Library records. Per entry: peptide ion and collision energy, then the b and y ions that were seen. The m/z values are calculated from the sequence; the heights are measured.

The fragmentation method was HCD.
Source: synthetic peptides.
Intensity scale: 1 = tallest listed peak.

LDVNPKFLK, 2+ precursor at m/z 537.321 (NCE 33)
147.113	0.250 (y1)
229.118	0.500 (b2)
260.197	0.080 (y2)
316.710	0.040 (y5(2+))
328.187	0.100 (b3)
373.732	0.100 (y6(2+))
407.265	0.180 (y3)
423.266	0.260 (y7(2+))
442.230	0.050 (b4)
480.779	0.240 (y8(2+))
535.360	0.080 (y4)
632.413	1.000 (y5)
667.377	0.020 (b6)
746.456	0.480 (y6)
814.446	0.160 (b7)
845.524	0.330 (y7)
927.530	0.080 (b8)
960.551	0.370 (y8)

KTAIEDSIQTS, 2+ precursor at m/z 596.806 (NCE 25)
106.050	0.080 (y1)
207.098	1.000 (y2)
230.150	0.040 (b2)
301.187	0.030 (b3)
335.156	0.200 (y3)
373.190	0.030 (b7(2+))
414.271	0.170 (b4)
429.732	0.080 (b8(2+))
448.240	0.010 (y4)
493.761	0.220 (b9(2+))
535.272	0.160 (y5)
543.314	0.100 (b5)
544.285	0.440 (b10(2+))
650.299	0.010 (y6)
658.341	0.070 (b6)
745.373	0.210 (b7)
779.342	0.020 (y7)
858.457	0.530 (b8)
986.515	0.740 (b9)
1087.563	0.020 (b10)

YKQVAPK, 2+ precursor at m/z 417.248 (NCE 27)
147.113	0.210 (y1)
244.166	0.780 (y2)
292.166	0.140 (b2)
315.203	0.200 (y3)
335.716	0.190 (y6(2+))
542.330	1.000 (y5)
590.330	0.130 (b5)
670.425	0.220 (y6)

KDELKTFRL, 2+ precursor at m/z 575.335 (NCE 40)
132.102	0.194 (y1)
244.129	0.236 (b2)
288.203	0.097 (y2)
332.711	0.056 (y5(2+))
373.172	0.125 (b3)
389.253	0.028 (y6(2+))
435.271	0.167 (y3)
453.774	0.014 (y7(2+))
486.256	0.083 (b4)
509.788	0.056 (b8(2+))
511.287	0.069 (y8(2+))
536.319	0.736 (y4)
614.351	0.042 (b5)
664.414	1.000 (y5)
777.498	0.500 (y6)
906.541	0.486 (y7)
1021.568	0.680 (y8)

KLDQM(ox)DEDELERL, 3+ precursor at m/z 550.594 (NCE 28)
132.102	0.050 (y1)
242.186	0.110 (b2)
243.140	0.030 (b4(2+))
265.668	0.110 (y4(2+))
288.203	0.230 (y2)
316.657	0.120 (b5(2+))
357.213	0.160 (b3)
374.171	0.140 (b6(2+))
387.703	0.030 (y6(2+))
417.246	0.870 (y3)
438.692	0.080 (b7(2+))
485.272	0.220 (b4)
496.205	0.090 (b8(2+))
530.330	1.000 (y4)
560.727	0.040 (b9(2+))
583.256	0.010 (y9(2+))
632.307	0.150 (b5)
659.372	0.460 (y5)
747.334	0.360 (b6)
759.841	0.040 (b12(2+))
774.399	0.660 (y6)
876.377	0.150 (b7)
903.442	0.050 (y7)
991.404	0.190 (b8)
1018.469	0.050 (y8)
1120.446	0.150 (b9)

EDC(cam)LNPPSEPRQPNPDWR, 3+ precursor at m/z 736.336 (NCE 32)
175.119	0.070 (y1)
245.077	0.020 (b2)
344.164	0.010 (y5(2+))
361.198	0.590 (y2)
405.107	0.160 (b3)
518.192	0.030 (b4)
573.278	0.020 (y4)
583.297	0.180 (y9(2+))
632.234	0.010 (b5)
691.334	0.030 (y11(2+))
739.860	0.150 (y12(2+))
784.374	0.030 (y6)
788.387	1.000 (y13(2+))
845.408	0.270 (y14(2+))
901.950	0.070 (y15(2+))
981.966	0.020 (y16(2+))

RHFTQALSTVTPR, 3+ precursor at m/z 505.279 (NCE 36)
175.119	0.100 (y1)
221.121	0.040 (b3(2+))
271.645	0.070 (b4(2+))
272.172	0.130 (y2)
294.167	0.160 (b2)
335.675	0.460 (b5(2+))
371.193	0.270 (b6(2+))
373.219	0.240 (y3)
441.236	0.100 (b3)
472.288	0.270 (y4)
542.283	0.210 (b4)
573.336	0.340 (y5)
660.367	1.000 (y6)
670.342	0.280 (b5)
741.379	0.460 (b6)
773.452	0.240 (y7)
844.489	0.130 (y8)
854.463	0.080 (b7)
972.547	0.010 (y9)

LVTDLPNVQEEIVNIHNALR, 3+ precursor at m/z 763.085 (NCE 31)
175.119	0.100 (y1)
213.160	0.450 (b2)
288.203	0.040 (y2)
305.675	0.020 (y5(2+))
314.207	0.060 (b3)
359.240	0.060 (y3)
362.217	0.010 (y6(2+))
419.238	0.020 (y7(2+))
429.234	0.250 (b4)
468.772	0.030 (y8(2+))
473.283	0.170 (y4)
525.314	0.020 (y9(2+))
542.318	0.070 (b5)
589.836	0.020 (y10(2+))
610.342	0.340 (y5)
654.357	0.020 (y11(2+))
718.386	0.060 (y12(2+))
723.426	0.110 (y6)
753.414	0.010 (b7)
767.920	0.110 (y13(2+))
824.942	0.080 (y14(2+))
837.469	0.370 (y7)
873.468	1.000 (y15(2+))
930.010	0.130 (y16(2+))
936.537	0.350 (y8)
987.524	0.040 (y17(2+))
1038.048	0.160 (y18(2+))
1049.621	0.180 (y9)
1087.582	0.020 (y19(2+))
1178.664	0.170 (y10)
1238.626	0.010 (b11)
1307.707	0.200 (y11)
1435.765	0.220 (y12)
1534.834	0.050 (y13)
1648.877	0.020 (y14)
1745.929	0.020 (y15)

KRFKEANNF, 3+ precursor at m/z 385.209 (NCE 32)
166.086	1.000 (y1)
280.129	0.030 (y2)
280.687	0.070 (b4(2+))
285.203	0.100 (b2)
345.208	0.180 (b5(2+))
380.727	0.590 (b6(2+))
432.272	0.200 (b3)
437.748	0.780 (b7(2+))
494.770	0.500 (b8(2+))
560.367	0.270 (b4)
689.409	0.260 (b5)
760.446	0.240 (b6)
874.489	0.130 (b7)

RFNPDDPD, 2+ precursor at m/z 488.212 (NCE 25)
231.098	0.940 (y2)
304.177	0.020 (b2)
315.653	0.020 (b5(2+))
346.124	0.100 (y3)
373.167	0.020 (b6(2+))
418.220	0.240 (b3)
421.693	0.020 (b7(2+))
558.204	0.070 (y5)
630.299	0.150 (b5)
745.326	1.000 (b6)

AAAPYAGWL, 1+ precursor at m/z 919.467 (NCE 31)
143.081	0.060 (b2)
214.119	0.190 (b3)
311.171	0.130 (b4)
318.181	0.140 (y2)
375.203	0.200 (y3)
446.240	0.370 (y4)
474.235	0.530 (b5)
545.272	0.310 (b6)
602.293	0.250 (b7)
609.303	0.080 (y5)
706.356	1.000 (y6)
777.393	0.210 (y7)
788.373	0.200 (b8)

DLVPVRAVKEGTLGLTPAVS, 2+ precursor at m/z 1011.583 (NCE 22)
205.118	0.020 (y2)
229.118	0.120 (b2)
328.187	0.080 (b3)
373.208	0.430 (y4)
474.256	0.150 (y5)
644.361	0.050 (y7)
680.409	0.020 (b6)
751.446	0.020 (b7)
757.445	0.030 (y8)
774.959	0.050 (b15(2+))
825.483	0.550 (b16(2+))
847.994	0.180 (y17(2+))
850.515	0.110 (b8)
874.009	0.050 (b17(2+))
897.528	0.030 (y18(2+))
909.528	0.210 (b18(2+))
915.515	0.020 (y10)
954.070	0.260 (y19(2+))
959.062	1.000 (b19(2+))
978.609	0.050 (b9)
1044.557	0.030 (y11)
1107.652	0.040 (b10)
1172.652	0.030 (y12)
1378.805	0.030 (b13)